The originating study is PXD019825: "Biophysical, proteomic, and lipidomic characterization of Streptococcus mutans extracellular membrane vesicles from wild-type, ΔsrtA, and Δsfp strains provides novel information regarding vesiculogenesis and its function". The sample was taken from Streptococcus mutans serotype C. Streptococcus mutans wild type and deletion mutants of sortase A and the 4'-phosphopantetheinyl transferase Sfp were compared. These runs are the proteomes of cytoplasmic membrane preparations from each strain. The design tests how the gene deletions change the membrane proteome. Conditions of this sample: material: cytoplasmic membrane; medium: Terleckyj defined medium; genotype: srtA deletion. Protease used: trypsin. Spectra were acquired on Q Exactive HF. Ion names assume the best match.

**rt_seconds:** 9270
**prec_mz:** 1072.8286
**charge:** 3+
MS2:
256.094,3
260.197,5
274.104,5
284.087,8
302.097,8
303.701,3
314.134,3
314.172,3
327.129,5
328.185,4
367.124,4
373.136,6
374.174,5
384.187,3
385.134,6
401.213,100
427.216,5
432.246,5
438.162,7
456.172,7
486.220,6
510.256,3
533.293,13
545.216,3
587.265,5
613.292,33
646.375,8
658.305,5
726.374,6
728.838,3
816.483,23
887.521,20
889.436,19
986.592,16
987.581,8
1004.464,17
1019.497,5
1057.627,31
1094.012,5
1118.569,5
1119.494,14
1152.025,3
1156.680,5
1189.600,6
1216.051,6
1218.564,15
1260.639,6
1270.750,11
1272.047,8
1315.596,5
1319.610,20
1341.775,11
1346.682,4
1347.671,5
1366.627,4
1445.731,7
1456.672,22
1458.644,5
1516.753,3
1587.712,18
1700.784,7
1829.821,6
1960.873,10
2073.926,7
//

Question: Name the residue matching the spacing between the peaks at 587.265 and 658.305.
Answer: The difference is 71.040, which corresponds to alanine (A), residue mass 71.037.

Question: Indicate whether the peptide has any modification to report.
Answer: No, none.

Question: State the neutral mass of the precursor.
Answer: Evaluating 3 × (m/z − 1.00728) gives 3215.464 Da.

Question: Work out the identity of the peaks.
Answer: 256.094 -> internal GDT-H2O; 274.104 -> internal GDT; 284.087 -> internal EGD-H2O; 302.097 -> internal EGD; 314.172 -> b3+; 373.136 -> internal QED; 374.174 -> internal IME; 384.187 -> y3-NH3+; 401.213 -> y3+; 486.220 -> b5+; 587.265 -> b6+; 613.292 -> y5+; 658.305 -> b7+; 726.374 -> y6+; 728.838 -> y12++; 889.436 -> y7+; 1004.464 -> y8+; 1094.012 -> y18++; 1119.494 -> y9+; 1216.051 -> y20++; 1218.564 -> y10+; 1315.596 -> y22++; 1319.610 -> y11+; 1456.672 -> y12+; 1587.712 -> y13+; 1700.784 -> y14+; 1829.821 -> y15+; 1960.873 -> y16+; 2073.926 -> y17+

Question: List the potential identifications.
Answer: ALEGDTAQEDIIMELMHTVDDYIPDPER
Chance of being right: 0.99
Alternative assignments: n/a

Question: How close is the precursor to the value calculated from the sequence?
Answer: With a calculated m/z of 1072.8286, the error comes to 0.0 ppm.